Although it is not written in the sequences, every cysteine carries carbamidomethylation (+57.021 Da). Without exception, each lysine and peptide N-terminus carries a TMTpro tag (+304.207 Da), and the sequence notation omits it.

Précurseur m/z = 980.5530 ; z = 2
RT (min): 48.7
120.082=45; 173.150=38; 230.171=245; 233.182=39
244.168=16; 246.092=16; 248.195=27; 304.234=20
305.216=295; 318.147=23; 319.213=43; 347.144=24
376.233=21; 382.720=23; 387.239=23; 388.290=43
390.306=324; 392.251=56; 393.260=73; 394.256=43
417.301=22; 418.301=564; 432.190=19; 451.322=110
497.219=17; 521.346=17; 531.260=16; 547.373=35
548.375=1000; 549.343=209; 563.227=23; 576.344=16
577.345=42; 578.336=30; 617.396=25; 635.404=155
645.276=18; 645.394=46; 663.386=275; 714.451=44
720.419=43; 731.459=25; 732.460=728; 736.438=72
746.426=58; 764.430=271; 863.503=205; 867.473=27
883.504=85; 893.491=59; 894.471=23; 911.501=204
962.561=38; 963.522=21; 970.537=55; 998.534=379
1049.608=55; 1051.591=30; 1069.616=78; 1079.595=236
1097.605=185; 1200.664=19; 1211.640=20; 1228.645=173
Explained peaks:
- Imm-F, 120.082
- internal MN, 246.092
- intact tag, 305.216
- a1, 390.306
- b1, 418.301
- y1, 451.322
- a2, 521.346
- y2, 548.375
- b2, 549.343
- y3-H2O, 617.396
- y3, 635.404
- b3, 663.386
- y4-H2O, 714.451
- y4, 732.460
- a4, 736.438
- b4-H2O, 746.426
- b4, 764.430
- y5, 863.503
- a5, 883.504
- b5-H2O, 893.491
- b5-NH3, 894.471
- b5, 911.501
- a6, 970.537
- b6, 998.534
- y7, 1049.608
- a7, 1069.616
- b7-H2O, 1079.595
- b7, 1097.605
- b8, 1228.645
Top hit: IMNTFSVMPSPK
P(correct): 99%
PTMs: only the fixed ones | Calculated mass: 1959.0819 Da | Order taken from the database: none

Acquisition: The origin of the sample is Mus musculus. Sample conditions: material: medial prefrontal cortex. Digestion was done with trypsin. Instrument of acquisition: Orbitrap Fusion Lumos.